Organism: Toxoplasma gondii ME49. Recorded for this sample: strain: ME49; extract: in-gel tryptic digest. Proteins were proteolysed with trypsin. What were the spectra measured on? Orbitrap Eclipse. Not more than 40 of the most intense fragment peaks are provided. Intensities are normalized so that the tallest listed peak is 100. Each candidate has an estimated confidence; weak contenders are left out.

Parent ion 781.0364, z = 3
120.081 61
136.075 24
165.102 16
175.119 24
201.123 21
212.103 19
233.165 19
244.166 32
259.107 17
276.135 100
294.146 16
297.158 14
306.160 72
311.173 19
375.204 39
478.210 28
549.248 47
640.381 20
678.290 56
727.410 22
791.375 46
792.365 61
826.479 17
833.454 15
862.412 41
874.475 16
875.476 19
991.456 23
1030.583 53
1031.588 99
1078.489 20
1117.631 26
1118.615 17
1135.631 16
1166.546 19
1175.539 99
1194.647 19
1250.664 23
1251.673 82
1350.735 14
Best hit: FQVPLTFM[Oxidation]ADPSEALEAGDMR
Probability: 0.99
Mods: oxidation on M8; Formula: C102H157N25O34S2; Calculated monoisotopic mass: 2340.0766 Da; Precursor error: +4.6 ppm; Explained intensity: 49%; Cleavages seen: 13 of 20; Protein: Endonuclease/exonuclease/phosphatase family protein (TGME49_293190, A0A125YFF2); Protein's organism: Toxoplasma gondii; Neutral mass: 2340.087 Da; Order taken from the database: F1-Q2, P4-F7, M8-D10, G18-D19
Marked peaks:
120.08: immonium F
175.12: y1
259.11: b2-NH3
276.14: b2
306.16: y2
375.20: b3
478.21: y4
549.25: y5
678.29: y6
791.38: y7
833.45: b7
862.41: y8
991.46: y9
1078.49: y10
1175.54: y11